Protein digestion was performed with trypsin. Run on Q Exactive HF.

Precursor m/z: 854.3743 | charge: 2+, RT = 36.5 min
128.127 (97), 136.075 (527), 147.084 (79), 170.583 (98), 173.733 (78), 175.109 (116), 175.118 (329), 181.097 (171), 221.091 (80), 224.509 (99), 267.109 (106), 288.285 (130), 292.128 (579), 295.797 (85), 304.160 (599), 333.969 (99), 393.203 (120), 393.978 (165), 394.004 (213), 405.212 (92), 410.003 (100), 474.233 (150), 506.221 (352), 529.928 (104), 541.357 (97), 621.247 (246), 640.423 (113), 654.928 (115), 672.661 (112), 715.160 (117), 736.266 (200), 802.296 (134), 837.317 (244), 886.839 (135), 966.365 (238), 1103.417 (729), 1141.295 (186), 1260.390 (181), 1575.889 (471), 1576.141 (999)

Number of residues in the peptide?
Residue count: 14.

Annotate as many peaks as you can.
y1 +R = 175.12 | y2 +E = 304.16 | y4 +SD = 506.22 | y5 +D = 621.25 | y6 +N[Deamidated] = 736.27 | y7 +T = 837.32 | y8 +E = 966.37 | y9 +H = 1103.42 | b2 +YQ = 292.13 | b3 +L = 405.21 | b4-H2O = 474.23 | int(HE) = 267.11 | imm(Y) = 136.08

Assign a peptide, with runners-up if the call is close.
1. YQLSIHETN[Deamidated]DSDER - 0.99

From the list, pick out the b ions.
b2 and b3.

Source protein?
Sodium/potassium-transporting ATPase subunit alpha (A0A3Q0KLP2), residues 484 to 497 (other genes whose proteins hold it: 1).

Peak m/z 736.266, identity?
m/z 736.266 is due to y6, that is, the last 6 residues (NDSDER), charge 1+.